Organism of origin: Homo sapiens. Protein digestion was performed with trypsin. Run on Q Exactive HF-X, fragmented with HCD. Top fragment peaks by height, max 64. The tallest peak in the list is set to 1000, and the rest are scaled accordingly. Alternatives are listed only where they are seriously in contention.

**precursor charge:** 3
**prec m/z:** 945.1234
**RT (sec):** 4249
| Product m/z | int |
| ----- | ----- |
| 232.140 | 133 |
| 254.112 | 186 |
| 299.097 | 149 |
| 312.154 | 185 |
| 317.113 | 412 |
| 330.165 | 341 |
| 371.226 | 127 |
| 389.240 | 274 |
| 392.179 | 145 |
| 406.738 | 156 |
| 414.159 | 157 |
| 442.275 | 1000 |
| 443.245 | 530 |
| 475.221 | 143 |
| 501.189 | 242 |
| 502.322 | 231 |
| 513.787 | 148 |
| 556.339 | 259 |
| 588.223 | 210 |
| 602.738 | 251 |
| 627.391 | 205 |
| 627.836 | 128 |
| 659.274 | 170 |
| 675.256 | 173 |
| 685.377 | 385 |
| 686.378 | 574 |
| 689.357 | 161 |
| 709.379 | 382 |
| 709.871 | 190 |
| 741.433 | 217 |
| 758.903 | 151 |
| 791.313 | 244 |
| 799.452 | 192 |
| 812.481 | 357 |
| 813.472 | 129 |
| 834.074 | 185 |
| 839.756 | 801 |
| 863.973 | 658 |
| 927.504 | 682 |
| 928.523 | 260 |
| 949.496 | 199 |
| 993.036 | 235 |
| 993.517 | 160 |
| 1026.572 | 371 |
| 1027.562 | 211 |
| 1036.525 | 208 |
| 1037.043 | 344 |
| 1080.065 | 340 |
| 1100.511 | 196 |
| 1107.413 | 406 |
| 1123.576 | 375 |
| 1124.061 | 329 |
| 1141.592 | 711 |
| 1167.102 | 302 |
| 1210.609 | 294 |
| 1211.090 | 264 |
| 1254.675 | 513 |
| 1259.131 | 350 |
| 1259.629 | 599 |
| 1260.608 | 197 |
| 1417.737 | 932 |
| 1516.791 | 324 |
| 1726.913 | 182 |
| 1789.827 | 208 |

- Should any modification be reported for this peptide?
  The answer is no.

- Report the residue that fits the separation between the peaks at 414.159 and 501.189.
  Observed 87.030, residue mass 87.032, matched to serine (S).

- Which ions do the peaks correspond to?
  y4 (442.275); y13 (1417.737); y11 (1141.592); y9 (927.504); y16(2+) (863.973); y25(2+) iso1 (1259.629); y12 (1254.675); b4 (317.113); b13 (1107.413); y13(2+) (709.379); y22(2+) (1123.576); y10 (1026.572); y8 (812.481); y25(2+) (1259.131); y21(2+) (1080.065); y14 (1516.791); y23(2+) (1167.102); y24(2+) (1210.609); b6 (501.189); y19(2+) (993.036); y7 (741.433); b7 (588.223); y20(2+) (1036.525); y6 (627.391); y18(2+) (949.496); b8 (675.256); b5 (414.159); y8(2+) (406.738); y14(2+) (758.903); b4-18 (299.097); y10(2+) (513.787); int. YLD (392.179); y2 (232.140); y12(2+) (627.836); y7(2+) (371.226)

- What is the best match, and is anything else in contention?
  GSGDPSSSSSSGNPLVYLDVDANGKPLGR - 99%